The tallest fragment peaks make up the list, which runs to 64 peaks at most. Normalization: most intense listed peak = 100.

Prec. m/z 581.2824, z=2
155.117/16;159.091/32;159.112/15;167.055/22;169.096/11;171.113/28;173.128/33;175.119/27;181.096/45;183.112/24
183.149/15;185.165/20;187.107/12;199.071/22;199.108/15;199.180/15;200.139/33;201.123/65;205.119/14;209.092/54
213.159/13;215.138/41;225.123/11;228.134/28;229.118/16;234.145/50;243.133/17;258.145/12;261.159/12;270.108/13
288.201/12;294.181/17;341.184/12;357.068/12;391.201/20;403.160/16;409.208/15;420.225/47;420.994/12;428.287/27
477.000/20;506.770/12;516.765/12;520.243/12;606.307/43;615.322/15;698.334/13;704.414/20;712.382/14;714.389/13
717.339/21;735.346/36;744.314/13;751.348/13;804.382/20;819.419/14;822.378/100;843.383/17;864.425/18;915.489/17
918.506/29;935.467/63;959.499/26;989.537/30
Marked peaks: y2 at 234.145, y3 at 420.225, y4 at 606.307, y5 at 735.346, y6 at 822.378, y7 at 935.467, y8^2 at 516.765, y5-H2O at 717.339, b2-H2O at 209.092, b4-H2O at 409.208, a2 at 199.108, int(SEW) at 403.160, Imm-W at 159.091
Possible peptides:
1) EPLSEWWSK	99%
Elemental formula: C55H76N12O16
Mass error: +0.0 ppm
Intensity explained: 33%
Backbone bonds with an ion: 7 of 8
Residues the ladder does not order: S8-K9

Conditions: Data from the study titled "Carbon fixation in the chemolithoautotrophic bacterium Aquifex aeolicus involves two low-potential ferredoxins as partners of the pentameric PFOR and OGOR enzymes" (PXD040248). Sample species: Aquifex aeolicus. Sample conditions: strain: VF5; material: cells; medium: SME mineral medium with thiosulfate under H2/CO2; time: late exponential phase; extract: total protein extract (5% SDS), S-Trap digestion. The digesting enzyme was trypsin. The peptide ions were fragmented by HCD; the mass spectrometer was Q Exactive.